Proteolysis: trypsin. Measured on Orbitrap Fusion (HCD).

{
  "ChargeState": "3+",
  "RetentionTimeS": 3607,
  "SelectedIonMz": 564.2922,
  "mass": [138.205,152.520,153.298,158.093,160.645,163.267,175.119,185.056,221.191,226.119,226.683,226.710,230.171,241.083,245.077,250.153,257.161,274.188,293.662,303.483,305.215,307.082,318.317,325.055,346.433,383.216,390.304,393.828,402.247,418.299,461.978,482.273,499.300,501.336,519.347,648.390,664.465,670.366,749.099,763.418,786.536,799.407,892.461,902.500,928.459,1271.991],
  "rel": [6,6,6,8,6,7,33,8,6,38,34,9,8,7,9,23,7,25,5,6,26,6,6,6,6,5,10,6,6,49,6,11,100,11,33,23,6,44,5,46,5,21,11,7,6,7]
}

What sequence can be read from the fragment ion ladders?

Given a precursor m/z of 564.2922 and a charge of 3+, the neutral mass equals 1689.855 Da.

y ions read from the C-terminal end; the starting point is water plus a proton (19.018):
y1 175.119: +156.101 = R
y2 274.188: +99.069 = V
y3 402.247: +128.059 = Q
y4 499.300: +97.053 = P
y6 670.366: +171.066 = tentatively G + N, order unknown
y7 799.407: +129.041 = E
Going from the last y ion to the whole peptide (MH+): 891.46 = unidentified residues

Series: b; read from: N-terminus; start: a proton (1.007):
b1 418.299: +417.292 = L/I with the terminal +304.21
b2 519.347: +101.048 = T
b3 648.390: +129.043 = E
b4 763.418: +115.028 = D
b5 892.461: +129.043 = E

So far the sequence reads (tmtpro)-LTEDEE<171.066>PQVR, with masses in place of the unread parts. Leu and Ile weigh the same, so both are written L.

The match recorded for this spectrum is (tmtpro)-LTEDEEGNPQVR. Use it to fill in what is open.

The gap of 171.066 is GN, calculated 171.064.
The whole peptide comes to 1689.849 Da, against 1689.855 measured.

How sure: 99%
Assigned peaks: 158.093 = y1-NH3, 175.119 = y1, 226.119 = int(PQ), 245.077 = int(ED), 250.153 = y4++, 257.161 = y2-NH3, 274.188 = y2, 305.215 = cleaved tag, 390.304 = a1, 402.247 = y3, 418.299 = b1, 482.273 = y4-NH3, 499.300 = y4, 501.336 = b2-H2O, 519.347 = b2, 648.390 = b3, 670.366 = y6, 763.418 = b4, 799.407 = y7, 892.461 = b5